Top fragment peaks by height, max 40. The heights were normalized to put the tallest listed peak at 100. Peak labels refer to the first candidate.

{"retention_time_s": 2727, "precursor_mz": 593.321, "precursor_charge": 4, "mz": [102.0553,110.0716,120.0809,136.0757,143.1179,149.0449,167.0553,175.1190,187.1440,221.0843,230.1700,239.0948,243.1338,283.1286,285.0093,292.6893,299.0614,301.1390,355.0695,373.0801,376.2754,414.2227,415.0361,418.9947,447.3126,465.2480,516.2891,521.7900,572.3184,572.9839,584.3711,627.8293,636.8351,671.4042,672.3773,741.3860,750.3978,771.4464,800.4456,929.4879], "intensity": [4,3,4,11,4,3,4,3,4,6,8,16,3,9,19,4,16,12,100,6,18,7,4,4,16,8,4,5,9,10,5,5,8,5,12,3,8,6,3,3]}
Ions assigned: 376.2754 = y1 | 447.3126 = y2 | 572.3184 = y8++ | 750.3978 = y12++ | 465.2480 = y6++ | 636.8351 = y9++ | 230.1700 = intact tag | 521.7900 = y7++ | 627.8293 = y9-H2O++ | 584.3711 = y3 | 671.4042 = y4 | 292.6893 = y3++ | 102.0553 = immonium E | 929.4879 = y6 | 800.4456 = y5 | 741.3860 = y12-H2O++ | 110.0716 = immonium H
Top candidate: VGTLLGC[+57.0215]GLGGLETIEESHAK[+229.1629]
Confidence: 99%
Runners-up: none found
PTMs: carbamidomethylation on C7 and a TMT 6/10/11-plex tag on K21 | Explained intensity: 30% | Backbone bonds with an ion: 10 of 20 | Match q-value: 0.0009 | From protein: 3-oxoacyl-[acyl-carrier-protein] synthase 2 (fabF, A0ABX6NFX6) | Protein positions: 100-120 | Residues the ladder does not order: V1-L9, G10-L12

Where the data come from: The sample material stems from Oceanidesulfovibrio marinus. Recorded for this sample: run type: fraction series; strain: CS1; material: cells. Enzyme: trypsin. The measurements used Q Exactive Plus as the mass spectrometer and HCD for fragmentation.